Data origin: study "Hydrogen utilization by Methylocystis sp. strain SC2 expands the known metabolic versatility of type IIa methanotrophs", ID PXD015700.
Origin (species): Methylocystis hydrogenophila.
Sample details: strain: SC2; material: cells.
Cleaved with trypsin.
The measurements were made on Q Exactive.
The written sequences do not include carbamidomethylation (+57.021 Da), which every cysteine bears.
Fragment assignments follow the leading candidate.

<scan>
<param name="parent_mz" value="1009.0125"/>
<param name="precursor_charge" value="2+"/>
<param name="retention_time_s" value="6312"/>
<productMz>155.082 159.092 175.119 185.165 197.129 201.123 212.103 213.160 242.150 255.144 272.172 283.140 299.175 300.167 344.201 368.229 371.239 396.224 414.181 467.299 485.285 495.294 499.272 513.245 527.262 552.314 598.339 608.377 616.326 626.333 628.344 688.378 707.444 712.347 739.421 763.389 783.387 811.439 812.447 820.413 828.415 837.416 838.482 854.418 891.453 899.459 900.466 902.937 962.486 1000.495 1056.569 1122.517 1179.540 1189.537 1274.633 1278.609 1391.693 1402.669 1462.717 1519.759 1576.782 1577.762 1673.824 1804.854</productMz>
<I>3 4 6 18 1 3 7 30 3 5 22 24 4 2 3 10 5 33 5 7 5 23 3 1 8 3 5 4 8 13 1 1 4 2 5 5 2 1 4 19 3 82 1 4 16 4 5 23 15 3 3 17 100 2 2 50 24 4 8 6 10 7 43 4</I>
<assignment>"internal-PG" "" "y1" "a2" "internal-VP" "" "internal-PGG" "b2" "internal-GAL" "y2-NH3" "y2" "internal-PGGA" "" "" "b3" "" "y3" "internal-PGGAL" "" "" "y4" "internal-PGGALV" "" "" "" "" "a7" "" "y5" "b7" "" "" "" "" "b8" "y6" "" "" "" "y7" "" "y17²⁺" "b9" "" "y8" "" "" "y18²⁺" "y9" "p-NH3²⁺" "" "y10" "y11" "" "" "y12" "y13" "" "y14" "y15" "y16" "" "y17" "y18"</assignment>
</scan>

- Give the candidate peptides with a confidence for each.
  {"LVMPGGALVGCAAGFMNVPR": "confident, 99%"}

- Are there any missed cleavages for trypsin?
  No missed sites.

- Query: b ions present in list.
  b2, b3, b7, b8 and b9.

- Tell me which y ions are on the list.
  y1, y2, y3, y4, y5, y6, y7, y8, y9, y10, y11, y12, y13, y14, y15, y16, y17 and y18.

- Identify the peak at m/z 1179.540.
  mz=1179.540; ion=y11; description=the last 11 residues (GCAAGFMNVPR), charge 1+